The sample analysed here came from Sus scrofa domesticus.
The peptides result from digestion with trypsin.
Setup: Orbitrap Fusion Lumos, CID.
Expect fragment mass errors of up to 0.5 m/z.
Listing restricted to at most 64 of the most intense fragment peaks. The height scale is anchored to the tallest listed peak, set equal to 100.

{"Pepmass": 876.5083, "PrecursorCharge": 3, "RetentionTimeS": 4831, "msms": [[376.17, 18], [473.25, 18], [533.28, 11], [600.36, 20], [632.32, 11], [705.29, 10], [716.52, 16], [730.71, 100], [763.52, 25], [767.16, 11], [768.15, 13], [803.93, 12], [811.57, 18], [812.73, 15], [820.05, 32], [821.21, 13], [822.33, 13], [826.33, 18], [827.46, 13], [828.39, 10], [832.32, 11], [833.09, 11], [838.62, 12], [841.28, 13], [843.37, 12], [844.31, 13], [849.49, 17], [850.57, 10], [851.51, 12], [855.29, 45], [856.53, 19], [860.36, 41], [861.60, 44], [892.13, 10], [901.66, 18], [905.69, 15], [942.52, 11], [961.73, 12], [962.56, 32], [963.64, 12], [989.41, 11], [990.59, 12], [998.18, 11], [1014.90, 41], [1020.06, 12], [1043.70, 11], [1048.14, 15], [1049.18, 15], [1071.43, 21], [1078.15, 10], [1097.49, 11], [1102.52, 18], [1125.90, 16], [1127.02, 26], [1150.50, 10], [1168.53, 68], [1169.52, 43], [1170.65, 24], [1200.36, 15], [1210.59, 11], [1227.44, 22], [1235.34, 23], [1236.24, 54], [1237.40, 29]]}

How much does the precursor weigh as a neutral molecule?
Neutral mass: 2626.503 Da; formula: (m/z − 1.00728) × 3.

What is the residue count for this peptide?
It contains 20 residues.

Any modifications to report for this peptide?
Yes, the following: a TMT 6/10/11-plex tag on the N-terminus and a TMT 6/10/11-plex tag on K9.

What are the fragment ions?
y5+ (600.36); y7+ +PE (826.33); y10+ +SSA (1071.43); y11+ +P (1168.53); y12++ +K(tmt) (763.52); y13++ +I (820.05); y17++ (1048.14); y18++ +V (1097.49); b3+ +(tmt)-FGV (533.28); b4+ +V (632.32); b6+ +LD (860.36); b7+ +E (989.41); b8+ +I (1102.52); b9++ +K(tmt) (730.71); b13++ (901.66); b15++ +PE (1014.90); b19++ (1227.44); y11+ M+1 (1169.52)

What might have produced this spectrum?
(tmt)-FGVVLDEIK(tmt)PSSAPELQAIR
ID confidence: 0.99
Close rivals: none close

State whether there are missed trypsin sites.
Count: 0.

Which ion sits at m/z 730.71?
m/z 730.71 is assigned as b9++, that is, the first 9 residues (FGVVLDEIK), charge 2+.